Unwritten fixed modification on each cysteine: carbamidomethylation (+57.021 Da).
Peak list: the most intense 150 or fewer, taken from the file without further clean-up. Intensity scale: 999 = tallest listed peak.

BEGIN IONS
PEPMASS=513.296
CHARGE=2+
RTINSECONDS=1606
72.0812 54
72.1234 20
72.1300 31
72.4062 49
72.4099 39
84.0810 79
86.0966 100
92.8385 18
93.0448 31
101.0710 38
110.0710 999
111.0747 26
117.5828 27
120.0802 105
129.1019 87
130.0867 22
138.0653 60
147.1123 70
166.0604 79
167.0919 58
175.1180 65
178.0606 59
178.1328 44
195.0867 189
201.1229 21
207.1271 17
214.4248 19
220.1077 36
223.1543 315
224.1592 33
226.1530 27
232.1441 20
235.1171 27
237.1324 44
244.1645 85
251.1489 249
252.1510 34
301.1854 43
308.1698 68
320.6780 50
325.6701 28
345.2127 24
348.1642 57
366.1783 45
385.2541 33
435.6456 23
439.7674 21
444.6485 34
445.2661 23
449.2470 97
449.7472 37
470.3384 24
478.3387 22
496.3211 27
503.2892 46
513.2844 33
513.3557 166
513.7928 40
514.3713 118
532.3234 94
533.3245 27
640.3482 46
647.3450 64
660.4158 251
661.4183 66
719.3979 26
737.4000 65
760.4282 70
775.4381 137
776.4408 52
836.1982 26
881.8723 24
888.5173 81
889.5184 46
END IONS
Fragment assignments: 147.1123 y1 | 660.4158 y5 | 775.4381 y6 | 888.5173 y7 | 251.1489 b2 | 366.1783 b3 | 129.1019 y1-H2O | 130.0867 y1-NH3 | 496.3211 y4-NH3 | 348.1642 b3-H2O | 223.1543 a2 | 84.0810 imm. K-NH3 | 86.0966 imm. L/I | 110.0710 imm. H | 120.0802 imm. F | 111.0747 imm. H 13C | 224.1592 a2 13C | 252.1510 b2 13C | 661.4183 y5 13C | 776.4408 y6 13C | 889.5184 y7 13C
Potential peptides:
#1 HLDFPLRK, 98%
Molecular formula: C48H76N14O11; Monoisotopic mass: 1024.5818 Da; Precursor neutral mass: 1024.577 Da

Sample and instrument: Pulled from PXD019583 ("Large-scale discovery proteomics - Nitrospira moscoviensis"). The sample is from Nitrospira moscoviensis. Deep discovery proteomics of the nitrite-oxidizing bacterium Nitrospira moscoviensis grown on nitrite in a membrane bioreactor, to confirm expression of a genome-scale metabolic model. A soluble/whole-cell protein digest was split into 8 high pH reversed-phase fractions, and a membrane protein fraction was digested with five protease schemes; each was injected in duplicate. Sample details: run type: fraction series; strain: M-1; genome: NZ_CP011801.1; material: cells; medium: NOB mineral salts medium with nitrite; setting: membrane bioreactor, steady state; extract: soluble protein fraction, high pH reversed-phase fractionated; fraction: high pH fraction 6. The digesting enzyme was trypsin. Acquisition instrument: Q Exactive.